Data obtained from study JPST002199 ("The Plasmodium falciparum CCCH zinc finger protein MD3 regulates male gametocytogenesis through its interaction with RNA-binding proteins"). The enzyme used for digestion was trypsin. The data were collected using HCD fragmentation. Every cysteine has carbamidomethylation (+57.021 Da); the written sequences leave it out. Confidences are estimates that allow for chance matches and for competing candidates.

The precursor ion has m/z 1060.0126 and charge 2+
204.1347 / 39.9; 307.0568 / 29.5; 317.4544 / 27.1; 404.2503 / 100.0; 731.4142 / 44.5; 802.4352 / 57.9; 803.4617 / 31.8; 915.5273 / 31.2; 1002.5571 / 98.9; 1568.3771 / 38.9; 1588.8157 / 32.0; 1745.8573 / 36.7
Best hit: VSENTEDNDISLANNVSLGK
Posterior probability: 90%
Modified residues: none; Molecular formula: C86H143N25O37; Theoretical neutral mass: 2118.0077 Da; Mass error: +1.4 ppm; Share of listed intensity explained: 58%; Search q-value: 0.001; Precursor neutral mass: 2118.011 Da; Order not shown by the fragments: V1-I10, A13-V16, S17-L18, G19-K20
Assignments:
y2 204.1347
y4 404.2503
y8 802.4352
y9 915.5273
y10 1002.5571